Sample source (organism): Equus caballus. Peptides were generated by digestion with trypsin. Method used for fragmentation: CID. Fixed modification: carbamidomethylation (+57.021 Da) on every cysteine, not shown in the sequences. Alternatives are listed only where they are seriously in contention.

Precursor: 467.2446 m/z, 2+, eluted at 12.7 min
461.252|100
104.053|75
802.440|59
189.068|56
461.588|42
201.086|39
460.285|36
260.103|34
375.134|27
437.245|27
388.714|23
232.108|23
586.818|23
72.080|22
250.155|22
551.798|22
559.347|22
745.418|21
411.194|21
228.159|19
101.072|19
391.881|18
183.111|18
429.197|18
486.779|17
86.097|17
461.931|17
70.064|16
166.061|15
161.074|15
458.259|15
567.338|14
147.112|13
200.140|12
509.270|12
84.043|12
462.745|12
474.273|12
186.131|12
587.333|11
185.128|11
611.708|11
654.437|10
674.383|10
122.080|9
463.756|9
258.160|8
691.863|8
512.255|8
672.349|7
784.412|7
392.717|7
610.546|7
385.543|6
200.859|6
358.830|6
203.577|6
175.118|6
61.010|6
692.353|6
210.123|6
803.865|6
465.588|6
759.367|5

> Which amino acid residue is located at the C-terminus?
Arginine, written R.

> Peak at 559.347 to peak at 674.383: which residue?
They sit 115.036 apart, and that matches aspartate (D) (residue mass 115.027).

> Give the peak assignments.
175.118,y1 +R
460.285,y4 +SVV
559.347,y5 +V
674.383,y6 +D
745.418,y7 +A
802.440,y8 +G
189.068,b2 +MG
260.103,b3 +A
375.134,b4 +D
759.367,b8
392.717,y8-H2O 2+
161.074,a2
232.108,a3
72.080,imm(V)
104.053,imm(M)

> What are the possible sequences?
MGADVSVVR (confidence 0.99)